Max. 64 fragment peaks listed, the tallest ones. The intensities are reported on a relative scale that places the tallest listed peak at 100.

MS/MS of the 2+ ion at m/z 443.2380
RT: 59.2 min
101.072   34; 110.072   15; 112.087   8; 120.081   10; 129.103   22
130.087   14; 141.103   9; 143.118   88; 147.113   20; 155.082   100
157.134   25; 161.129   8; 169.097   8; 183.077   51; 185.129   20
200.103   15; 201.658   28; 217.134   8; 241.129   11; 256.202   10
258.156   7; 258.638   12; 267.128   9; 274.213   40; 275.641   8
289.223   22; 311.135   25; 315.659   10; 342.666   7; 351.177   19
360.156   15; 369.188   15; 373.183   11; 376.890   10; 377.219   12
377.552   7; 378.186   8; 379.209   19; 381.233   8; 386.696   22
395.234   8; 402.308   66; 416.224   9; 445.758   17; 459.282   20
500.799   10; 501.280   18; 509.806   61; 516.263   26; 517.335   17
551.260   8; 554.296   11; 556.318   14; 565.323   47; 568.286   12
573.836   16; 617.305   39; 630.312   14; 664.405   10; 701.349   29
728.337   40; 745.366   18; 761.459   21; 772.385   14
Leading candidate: LAANHFGR, probability 0.98
Modified residues: none | Precursor mass error: -0.3 ppm | Explained intensity: 19% | Bond coverage: 5 of 7 | From protein: NAD(P) transhydrogenase, mitochondrial (NNT, Q13423) | Location: 206-213 | Neutral mass: 884.461 Da | Peptide ends: one end was not made by the enzyme | Residues whose order the peaks leave open: F6-R8
Assignments: 110.072 Imm-H, 112.087 Imm-R-NH3, 120.081 Imm-F, 157.134 a2, 185.129 b2, 258.638 y4²⁺, 315.659 y5²⁺, 342.666 y6-NH3²⁺, 351.177 y6²⁺, 378.186 y7-NH3²⁺, 379.209 y3, 386.696 y7²⁺, 516.263 y4, 630.312 y5, 701.349 y6, 772.385 y7

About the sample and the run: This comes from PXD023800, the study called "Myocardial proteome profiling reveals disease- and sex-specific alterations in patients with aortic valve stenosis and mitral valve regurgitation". Taxon: Homo sapiens. Recorded for this sample: run type: pooled QC; method: Q Exactive HF-X, label-free data-dependent acquisition, unfractionated. The protease here was trypsin. Note that fragmentation was by HCD.